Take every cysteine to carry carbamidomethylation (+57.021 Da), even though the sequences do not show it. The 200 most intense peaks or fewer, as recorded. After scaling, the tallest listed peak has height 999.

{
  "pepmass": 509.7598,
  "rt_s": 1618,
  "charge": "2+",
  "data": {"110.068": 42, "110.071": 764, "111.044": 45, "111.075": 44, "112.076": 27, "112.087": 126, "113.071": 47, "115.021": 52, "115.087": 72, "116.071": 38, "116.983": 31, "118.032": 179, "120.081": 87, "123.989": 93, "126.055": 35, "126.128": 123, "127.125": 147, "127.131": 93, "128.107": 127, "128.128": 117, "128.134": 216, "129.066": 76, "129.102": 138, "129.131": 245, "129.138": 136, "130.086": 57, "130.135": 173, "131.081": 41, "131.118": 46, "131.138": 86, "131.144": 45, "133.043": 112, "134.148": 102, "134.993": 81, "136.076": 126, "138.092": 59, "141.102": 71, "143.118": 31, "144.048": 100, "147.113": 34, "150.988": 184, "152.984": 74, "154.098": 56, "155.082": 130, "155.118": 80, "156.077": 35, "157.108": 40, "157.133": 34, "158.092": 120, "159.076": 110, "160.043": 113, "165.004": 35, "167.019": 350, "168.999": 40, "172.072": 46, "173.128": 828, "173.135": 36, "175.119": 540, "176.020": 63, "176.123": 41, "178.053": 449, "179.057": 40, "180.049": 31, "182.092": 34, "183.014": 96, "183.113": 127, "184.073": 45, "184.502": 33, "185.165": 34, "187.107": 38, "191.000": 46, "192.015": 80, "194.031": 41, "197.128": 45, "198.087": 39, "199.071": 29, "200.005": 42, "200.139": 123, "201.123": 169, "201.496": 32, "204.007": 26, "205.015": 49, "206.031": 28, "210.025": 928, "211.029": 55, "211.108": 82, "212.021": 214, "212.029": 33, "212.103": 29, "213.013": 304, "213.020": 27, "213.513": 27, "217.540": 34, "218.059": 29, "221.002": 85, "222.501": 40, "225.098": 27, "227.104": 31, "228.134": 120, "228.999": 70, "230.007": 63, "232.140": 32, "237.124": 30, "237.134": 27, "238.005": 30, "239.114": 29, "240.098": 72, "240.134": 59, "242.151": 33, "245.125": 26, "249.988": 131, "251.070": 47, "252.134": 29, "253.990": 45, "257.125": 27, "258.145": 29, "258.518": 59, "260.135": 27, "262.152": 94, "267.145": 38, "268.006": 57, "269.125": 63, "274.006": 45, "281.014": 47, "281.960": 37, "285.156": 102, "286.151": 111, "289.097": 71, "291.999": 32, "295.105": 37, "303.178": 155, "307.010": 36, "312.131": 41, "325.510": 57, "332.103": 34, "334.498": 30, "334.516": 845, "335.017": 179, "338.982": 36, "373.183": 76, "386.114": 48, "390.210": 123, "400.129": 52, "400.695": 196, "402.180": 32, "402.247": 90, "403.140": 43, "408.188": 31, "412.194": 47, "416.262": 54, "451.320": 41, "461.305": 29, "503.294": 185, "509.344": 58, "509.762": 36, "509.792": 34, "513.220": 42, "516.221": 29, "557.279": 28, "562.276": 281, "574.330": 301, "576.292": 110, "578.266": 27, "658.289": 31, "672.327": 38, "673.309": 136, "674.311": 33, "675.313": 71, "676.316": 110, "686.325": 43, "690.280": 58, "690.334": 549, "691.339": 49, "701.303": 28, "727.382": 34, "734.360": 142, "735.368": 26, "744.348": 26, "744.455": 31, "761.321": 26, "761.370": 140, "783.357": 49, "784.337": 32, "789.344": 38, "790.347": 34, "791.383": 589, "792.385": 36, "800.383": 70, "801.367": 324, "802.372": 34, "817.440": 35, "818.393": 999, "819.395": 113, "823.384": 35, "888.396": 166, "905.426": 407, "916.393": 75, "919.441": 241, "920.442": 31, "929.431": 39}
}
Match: VTGANCLQR
Posterior probability: 99%
Lower-ranked matches: none
Modifications: only the fixed ones | Elemental formula: C40H71N15O14S | Calculated mass: 1017.5026 Da | Bond coverage: 8 of 8 | Source protein: T-cell immunoglobulin and mucin domain-containing protein 4 (Timd4, Q6U7R4) | Residues: 305-313 | Measured neutral mass: 1017.505 Da | Stretches of unproven order: none
Peak assignments: y1 175.119 | y2 303.178 | y3 416.262 | y4 576.292 | y5 690.334 | y6 761.370 | y7 818.393 | y8 919.441 | b2 201.123 | b3 258.145 | y1-H2O 157.108 | y1-NH3 158.092 | y2-NH3 286.151 | y5-NH3 673.309 | y6-NH3 744.348 | y7-NH3 801.367 | b2-H2O 183.113 | b3-H2O 240.134 | a2 173.128 | precursor++ 509.762 | int(CLQ) 402.180 | int(GANC) 403.140 | int(NCLQ) 516.221 | immonium R-NH3 112.087 | immonium C(cam) 133.043 | y1 M+1 176.123 | y5-NH3 M+1 674.311 | y5 M+1 691.339 | y7-NH3 M+1 802.372 | y7 M+1 819.395 | y8 M+1 920.442

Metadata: Species in the dataset: Acyrthosiphon pisum and Mus musculus. The sample: material: tissue membrane protein fraction (pooled TMT mix of six tissues); tmt channels: kidney, heart, brain, liver, brown adipose tissue, white adipose tissue (2 replicates each), tissue mixture; extract: SDC-ACE enriched de-palmitoylated peptides; method: TMTpro labelling, high pH RP fractionation, Orbitrap Exploris 480, HCD; fraction: high pH fraction 01. The sample was digested using trypsin. Fragmentation | HCD.